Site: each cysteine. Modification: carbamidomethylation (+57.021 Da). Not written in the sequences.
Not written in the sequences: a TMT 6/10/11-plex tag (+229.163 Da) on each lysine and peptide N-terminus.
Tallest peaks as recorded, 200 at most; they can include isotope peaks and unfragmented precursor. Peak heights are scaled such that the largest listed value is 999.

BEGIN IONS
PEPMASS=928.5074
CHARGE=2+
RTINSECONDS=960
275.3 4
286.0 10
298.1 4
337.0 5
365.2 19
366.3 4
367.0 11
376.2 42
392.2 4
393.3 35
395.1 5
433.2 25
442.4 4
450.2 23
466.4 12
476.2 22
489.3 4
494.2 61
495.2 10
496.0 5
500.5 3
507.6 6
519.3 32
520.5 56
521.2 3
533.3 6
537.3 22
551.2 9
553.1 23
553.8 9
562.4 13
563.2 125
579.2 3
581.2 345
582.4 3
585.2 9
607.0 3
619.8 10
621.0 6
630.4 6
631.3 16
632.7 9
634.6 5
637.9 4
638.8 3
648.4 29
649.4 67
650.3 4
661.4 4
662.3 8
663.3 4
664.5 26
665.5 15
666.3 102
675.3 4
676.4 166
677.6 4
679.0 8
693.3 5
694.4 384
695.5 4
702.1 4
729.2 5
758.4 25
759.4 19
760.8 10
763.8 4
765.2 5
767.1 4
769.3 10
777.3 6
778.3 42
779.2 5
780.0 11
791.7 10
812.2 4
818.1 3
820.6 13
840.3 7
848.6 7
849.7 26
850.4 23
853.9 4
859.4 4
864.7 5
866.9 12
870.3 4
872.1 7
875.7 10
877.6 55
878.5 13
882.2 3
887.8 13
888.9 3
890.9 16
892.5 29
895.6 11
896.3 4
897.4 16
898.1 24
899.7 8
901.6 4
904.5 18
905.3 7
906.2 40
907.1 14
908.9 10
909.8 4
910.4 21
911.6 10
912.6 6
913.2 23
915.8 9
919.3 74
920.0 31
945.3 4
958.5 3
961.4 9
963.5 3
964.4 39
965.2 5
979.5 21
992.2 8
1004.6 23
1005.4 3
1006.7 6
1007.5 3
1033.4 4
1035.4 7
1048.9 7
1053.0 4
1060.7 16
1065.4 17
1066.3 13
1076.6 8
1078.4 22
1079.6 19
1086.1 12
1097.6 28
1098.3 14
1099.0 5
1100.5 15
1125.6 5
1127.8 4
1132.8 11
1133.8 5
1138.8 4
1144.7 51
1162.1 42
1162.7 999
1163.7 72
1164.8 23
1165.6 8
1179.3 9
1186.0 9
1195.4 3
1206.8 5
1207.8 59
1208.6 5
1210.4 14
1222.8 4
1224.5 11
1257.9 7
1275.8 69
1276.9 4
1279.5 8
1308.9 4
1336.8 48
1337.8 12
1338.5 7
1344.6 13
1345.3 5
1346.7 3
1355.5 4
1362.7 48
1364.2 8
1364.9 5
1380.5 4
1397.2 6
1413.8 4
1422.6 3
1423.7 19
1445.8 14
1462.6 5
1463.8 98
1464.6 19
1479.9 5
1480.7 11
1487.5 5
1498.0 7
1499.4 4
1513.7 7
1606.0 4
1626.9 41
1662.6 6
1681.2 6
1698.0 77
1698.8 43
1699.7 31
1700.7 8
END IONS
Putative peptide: YTSIPTSVEESGK (prob. 0.99)
Chemical formula: C76[13C]8H136N16[15N]2O28; Precursor mass error: +1.2 ppm; Intensity explained: 63%; Bonds covered: 11 of 12; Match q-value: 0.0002; Measured neutral mass: 1855.000 Da; Order not shown by the fragments: P5-T6
What each peak is:
1162.7  y9
694.4  b4
581.2  b3
676.4  b4-H2O
563.2  b3-H2O
666.3  a4
1463.8  y12
1163.7  y9 13C
1275.8  y10
649.4  y4
494.2  b2
1207.8  b9
520.5  y3
877.6  y6
1144.7  y9-H2O
1362.7  y11
1336.8  b10
778.3  y5
376.2  y1
964.4  y7
393.3  b1
892.5  b6
433.2  y2
476.2  b2-H2O
979.5  b7
1464.6  y12 13C
878.5  y6 13C
1337.8  b10 13C
495.2  b2 13C
779.2  y5 13C
1208.6  b9 13C
1276.9  y10 13C
695.5  b4 13C
650.3  y4 13C
582.4  b3 13C

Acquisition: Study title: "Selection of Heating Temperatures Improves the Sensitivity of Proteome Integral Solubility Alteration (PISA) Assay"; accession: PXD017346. Derived from Homo sapiens. Conditions of this sample: material: cell line lysate. The enzyme used for digestion was trypsin. The instrument in this experiment was Orbitrap Fusion; ions were fragmented by CID. Fragment m/z values are accurate only to about 0.5.